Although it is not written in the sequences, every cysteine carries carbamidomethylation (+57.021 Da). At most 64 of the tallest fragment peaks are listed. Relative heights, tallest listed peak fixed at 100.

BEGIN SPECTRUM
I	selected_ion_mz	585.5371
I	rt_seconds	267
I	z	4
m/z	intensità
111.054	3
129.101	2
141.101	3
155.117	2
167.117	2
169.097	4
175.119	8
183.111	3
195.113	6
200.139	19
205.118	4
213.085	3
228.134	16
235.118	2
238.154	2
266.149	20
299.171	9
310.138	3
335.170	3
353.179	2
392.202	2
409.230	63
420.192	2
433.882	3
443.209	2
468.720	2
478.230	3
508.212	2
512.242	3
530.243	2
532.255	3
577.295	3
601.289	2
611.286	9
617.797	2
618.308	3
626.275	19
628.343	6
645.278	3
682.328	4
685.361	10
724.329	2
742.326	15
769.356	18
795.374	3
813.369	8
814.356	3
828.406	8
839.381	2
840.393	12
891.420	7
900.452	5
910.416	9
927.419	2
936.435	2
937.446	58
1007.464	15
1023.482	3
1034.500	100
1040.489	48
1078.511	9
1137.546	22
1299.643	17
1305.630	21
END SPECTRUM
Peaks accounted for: internal AP-CO 141.10, internal PP-CO 167.12, internal AP 169.10, y1 175.12, internal PP 195.11, a2 200.14, y3 2+ 205.12, internal PD 213.09, b2 228.13, internal PH 235.12, internal PPA 266.15, b3 299.17, internal PDP 310.14, internal PPAS 353.18, y3-NH3 392.20, y3 409.23, y13 3+ 433.88, internal PDPPA 478.23, internal PHHAS 530.24, y5 611.29, b12 2+ 617.80, y6 682.33, y7 769.36, b8 828.41, y8 840.39, y9 937.45, y10 1034.50, b10 1040.49, b11 1137.55, y13 1299.64, b13 1305.63
Suggested sequence: NLAPHHASPDPPAPPASASDPHR
Match probability: 99%
Elemental formula: C101H151N33O32
Precursor mass error: -0.4 ppm
Intensity explained: 76%
Measured neutral mass: 2338.119 Da

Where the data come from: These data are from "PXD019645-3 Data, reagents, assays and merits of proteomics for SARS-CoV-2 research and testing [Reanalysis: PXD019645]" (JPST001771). The sample: material: cells. Protease for the digest: trypsin. Analysis was carried out on Orbitrap Fusion Lumos.